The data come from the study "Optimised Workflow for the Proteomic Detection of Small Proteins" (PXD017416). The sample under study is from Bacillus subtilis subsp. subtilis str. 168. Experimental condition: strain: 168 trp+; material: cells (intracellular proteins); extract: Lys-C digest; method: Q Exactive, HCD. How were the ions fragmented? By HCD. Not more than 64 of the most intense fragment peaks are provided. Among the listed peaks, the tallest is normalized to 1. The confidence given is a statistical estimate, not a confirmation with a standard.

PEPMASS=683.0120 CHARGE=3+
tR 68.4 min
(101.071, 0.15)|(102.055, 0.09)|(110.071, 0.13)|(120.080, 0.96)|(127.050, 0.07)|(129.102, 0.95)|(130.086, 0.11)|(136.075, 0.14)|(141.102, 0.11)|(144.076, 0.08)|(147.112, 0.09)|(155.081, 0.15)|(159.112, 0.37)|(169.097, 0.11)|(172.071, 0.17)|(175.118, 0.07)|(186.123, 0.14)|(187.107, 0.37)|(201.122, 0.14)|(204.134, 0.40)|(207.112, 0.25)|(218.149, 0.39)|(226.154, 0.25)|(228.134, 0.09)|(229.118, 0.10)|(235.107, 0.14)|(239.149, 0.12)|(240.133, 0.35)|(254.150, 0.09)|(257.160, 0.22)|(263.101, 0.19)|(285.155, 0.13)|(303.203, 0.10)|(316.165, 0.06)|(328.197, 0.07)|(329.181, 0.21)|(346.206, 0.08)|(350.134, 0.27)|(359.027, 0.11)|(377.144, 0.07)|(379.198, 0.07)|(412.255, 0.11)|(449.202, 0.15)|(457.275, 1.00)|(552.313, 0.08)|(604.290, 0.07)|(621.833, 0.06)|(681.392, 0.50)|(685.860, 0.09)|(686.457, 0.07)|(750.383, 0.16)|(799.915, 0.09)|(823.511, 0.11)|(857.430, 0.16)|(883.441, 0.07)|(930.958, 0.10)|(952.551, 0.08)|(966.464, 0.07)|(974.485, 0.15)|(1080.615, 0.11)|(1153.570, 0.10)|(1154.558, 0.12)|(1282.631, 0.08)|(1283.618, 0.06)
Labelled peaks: 218.149 = y2 +KA, 346.206 = y3 +Q, 621.833 = y13(2+), 685.860 = y14(2+) +Q, 750.383 = y15(2+) +E, 799.915 = y16(2+) +V, 857.430 = y17(2+) +D, 930.958 = y18(2+) +F, 974.485 = y19(2+) +S, 187.107 = b2 +VS, 449.202 = b4 +FD, 201.122 = y2-NH3, 328.197 = y3-H2O, 329.181 = y3-NH3, 169.097 = b2-H2O, 316.165 = b3-H2O, 159.112 = a2, 285.155 = ANV internal, 350.134 = SFD internal, 101.071 = imm(Q), 102.055 = imm(E), 120.080 = imm(F)
Best hit: VSFDVEQGARGAQ(deam)AANVQKA
Assignment confidence: 45%
Lower-ranked matches: VSFDVEQGARGAQAAN(deam)VQKA, probability 35%
Too few site-determining ions to place the modification firmly.